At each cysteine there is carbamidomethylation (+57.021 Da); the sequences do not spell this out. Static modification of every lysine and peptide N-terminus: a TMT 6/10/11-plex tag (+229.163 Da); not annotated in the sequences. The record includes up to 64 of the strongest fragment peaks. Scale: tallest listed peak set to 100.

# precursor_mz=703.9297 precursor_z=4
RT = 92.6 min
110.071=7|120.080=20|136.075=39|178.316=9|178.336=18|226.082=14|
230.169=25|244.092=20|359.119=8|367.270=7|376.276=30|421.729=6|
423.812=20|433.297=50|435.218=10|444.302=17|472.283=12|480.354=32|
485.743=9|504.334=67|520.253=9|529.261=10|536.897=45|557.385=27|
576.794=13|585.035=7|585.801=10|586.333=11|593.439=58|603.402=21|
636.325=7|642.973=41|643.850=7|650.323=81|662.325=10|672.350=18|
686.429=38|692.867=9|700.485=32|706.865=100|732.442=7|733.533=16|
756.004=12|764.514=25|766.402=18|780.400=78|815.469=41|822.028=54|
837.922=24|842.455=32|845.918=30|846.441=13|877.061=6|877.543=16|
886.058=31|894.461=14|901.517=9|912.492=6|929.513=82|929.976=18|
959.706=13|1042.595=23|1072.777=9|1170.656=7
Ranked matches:
- TILEENIQDQDVLLLIKK - 0.99
Mods: only the fixed ones
Precursor mass error: -1.2 ppm
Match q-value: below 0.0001
Protein's organism: Homo sapiens
Precursor neutral mass: 2811.690 Da
Stretches of unproven order: T1-I2
Annotated peaks: 226.082 = int. EN-H2O; 230.169 = intact tag; 244.092 = int. EN; 359.119 = int. DQD; 367.270 = y2++; 376.276 = y1+; 423.812 = y3++; 444.302 = b2+; 480.354 = y4++; 536.897 = y5++; 557.385 = b3+; 593.439 = y6++; 642.973 = y7++; 686.429 = b4+; 700.485 = y8++; 733.533 = y2+; 756.004 = y9-NH3++; 764.514 = y9++; 815.469 = b5+; 822.028 = y10++; 877.543 = y11-NH3++; 886.058 = y11++; 901.517 = a6+; 912.492 = b6-NH3+; 929.513 = b6+; 959.706 = y4+; 1042.595 = b7+; 1072.777 = y5+; 1170.656 = b8+

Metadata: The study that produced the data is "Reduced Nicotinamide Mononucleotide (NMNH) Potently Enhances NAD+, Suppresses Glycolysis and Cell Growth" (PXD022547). Origin (species): Homo sapiens. Experimental condition: material: cultured cells. The digestion used trypsin. Tandem mass spectra were obtained on Orbitrap Fusion Lumos by means of HCD fragmentation.